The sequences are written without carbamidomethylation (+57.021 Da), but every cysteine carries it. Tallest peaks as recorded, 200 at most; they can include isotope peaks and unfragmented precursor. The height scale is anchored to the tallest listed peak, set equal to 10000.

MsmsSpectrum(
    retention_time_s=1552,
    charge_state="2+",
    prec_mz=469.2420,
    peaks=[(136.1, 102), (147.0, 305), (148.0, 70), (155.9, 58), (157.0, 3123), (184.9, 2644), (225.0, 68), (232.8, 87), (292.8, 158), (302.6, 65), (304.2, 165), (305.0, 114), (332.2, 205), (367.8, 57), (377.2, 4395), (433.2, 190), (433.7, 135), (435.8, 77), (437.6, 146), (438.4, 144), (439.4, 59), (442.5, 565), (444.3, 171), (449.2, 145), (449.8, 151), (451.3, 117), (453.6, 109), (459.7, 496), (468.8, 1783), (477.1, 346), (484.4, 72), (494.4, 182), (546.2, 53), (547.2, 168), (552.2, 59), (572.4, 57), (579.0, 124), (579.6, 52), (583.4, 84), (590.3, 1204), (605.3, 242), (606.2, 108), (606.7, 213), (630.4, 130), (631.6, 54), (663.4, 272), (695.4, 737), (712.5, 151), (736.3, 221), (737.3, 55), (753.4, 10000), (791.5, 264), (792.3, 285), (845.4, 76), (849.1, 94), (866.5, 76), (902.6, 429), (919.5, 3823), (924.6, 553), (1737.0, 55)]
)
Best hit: AIYEEGQK [0.99]
Mods: none
Mass error: +15.1 ppm
Bonds covered: 6 of 7
Ion assignments: y1 +K 147.0, y3 +GQ 332.2, y5 +EE 590.3, y6 +Y 753.4, y6(2+) 377.2, b2 +AI 184.9, b4 +YE 477.1, b6 +EG 663.4, b7 +Q 791.5, y6-NH3 736.3, a2 157.0, y6-NH3 isotope 737.3

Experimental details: The material is from Desulfonema magnum str. Montpellier. The sample: material: cells; medium: propionate; extract: whole-cell lysate, in-solution tryptic digest (shotgun). For digestion, trypsin was used. The mass spectrometer used for acquisition was Bruker Daltonics amaZon series. Fragment m/z values are accurate only to about 0.5.